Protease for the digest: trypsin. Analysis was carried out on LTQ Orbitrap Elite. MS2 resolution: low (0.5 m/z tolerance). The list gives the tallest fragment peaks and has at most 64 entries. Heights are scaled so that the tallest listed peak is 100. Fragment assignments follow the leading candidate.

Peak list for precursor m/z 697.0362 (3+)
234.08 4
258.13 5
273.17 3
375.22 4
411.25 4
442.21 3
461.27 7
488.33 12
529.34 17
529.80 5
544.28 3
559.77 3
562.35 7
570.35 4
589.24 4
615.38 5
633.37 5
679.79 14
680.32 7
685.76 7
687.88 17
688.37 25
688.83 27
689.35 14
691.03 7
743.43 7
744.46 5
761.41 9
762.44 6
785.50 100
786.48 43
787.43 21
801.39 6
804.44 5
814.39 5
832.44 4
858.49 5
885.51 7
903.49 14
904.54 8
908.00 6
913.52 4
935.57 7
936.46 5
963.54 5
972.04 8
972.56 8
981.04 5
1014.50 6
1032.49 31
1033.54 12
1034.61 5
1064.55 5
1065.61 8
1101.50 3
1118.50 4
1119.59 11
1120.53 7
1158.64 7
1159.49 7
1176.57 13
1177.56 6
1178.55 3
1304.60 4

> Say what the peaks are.
258.13 [y2-H2O] | 375.22 [y3] | 488.33 [y4] | 529.34 [y10 2+] | 544.28 [b4-H2O] | 562.35 [b4] | 615.38 [b5-H2O] | 633.37 [b5] | 688.37 [y6] | 743.43 [b6-H2O] | 761.41 [b6] | 785.50 [y7] | 786.48 [y7 isotope] | 801.39 [b15 2+] | 804.44 [a7] | 814.39 [b7-H2O] | 832.44 [b7] | 885.51 [b8-H2O] | 903.49 [b8] | 904.54 [b8 isotope] | 913.52 [y8] | 1014.50 [b9-H2O] | 1032.49 [b9] | 1033.54 [b9 isotope] | 1119.59 [b10] | 1120.53 [b10 isotope] | 1176.57 [b11] | 1177.56 [b11 isotope] | 1304.60 [b12]

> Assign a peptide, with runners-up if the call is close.
1. EIYRAQAAESGKPAEIVEK [0.99]

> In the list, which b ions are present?
b4, b5, b6, b7, b8, b9, b10, b11, b12 and b15.

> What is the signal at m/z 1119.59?
The ion b10 accounts for m/z 1119.59: the first 10 residues (EIYRAQAAES), charge 1+.

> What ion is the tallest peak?
That's y7 at m/z 785.50, in other words the last 7 residues (PAEIVEK), charge 1+.